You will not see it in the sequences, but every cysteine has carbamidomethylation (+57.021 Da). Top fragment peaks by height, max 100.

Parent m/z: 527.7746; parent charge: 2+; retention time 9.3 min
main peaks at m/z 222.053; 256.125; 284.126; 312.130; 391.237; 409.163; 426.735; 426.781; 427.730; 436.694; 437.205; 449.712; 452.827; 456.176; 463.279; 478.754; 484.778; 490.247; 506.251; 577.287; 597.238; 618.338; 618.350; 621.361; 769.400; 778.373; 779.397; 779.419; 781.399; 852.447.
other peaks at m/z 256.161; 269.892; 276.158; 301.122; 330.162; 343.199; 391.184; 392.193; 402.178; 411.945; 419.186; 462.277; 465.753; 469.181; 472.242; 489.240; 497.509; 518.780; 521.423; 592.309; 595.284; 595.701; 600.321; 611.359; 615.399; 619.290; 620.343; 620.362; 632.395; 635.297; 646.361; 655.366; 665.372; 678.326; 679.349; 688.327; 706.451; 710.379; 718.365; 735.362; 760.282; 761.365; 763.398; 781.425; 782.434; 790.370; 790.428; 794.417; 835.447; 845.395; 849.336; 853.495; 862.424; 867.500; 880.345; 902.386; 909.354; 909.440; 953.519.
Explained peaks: 852.447 [y7], 779.397 [b7], 490.247 [y4], 618.350 [y5], 781.399 [y6], 437.205 [b4], 256.125 [b3-H2O], 391.237 [internal YKV], 426.735 [y7^2], 472.242 [y4-H2O], 343.199 [internal KVD], 391.184 [y3], 276.158 [y2], 419.186 [b4-H2O], 646.361 [b6-H2O], 763.398 [y6-H2O]
Peptide matches:
1) TTAYKVDEK | 99%
PTMs: none; Monoisotopic mass: 1053.5342 Da; Mass error: +0.4 ppm; Explained intensity: 34%; Backbone bonds with an ion: 6 of 8; Species: Brucella abortus; Stretches of unproven order: E8-K9

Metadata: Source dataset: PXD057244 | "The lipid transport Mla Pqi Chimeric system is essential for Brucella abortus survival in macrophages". The sample was obtained from Brucella abortus. Conditions of this sample: material: cell lysate; extract: Strep-tag affinity pull-down of MpcA (MagStrep XT beads). Digestion was done with trypsin. Recorded on timsTOF Pro.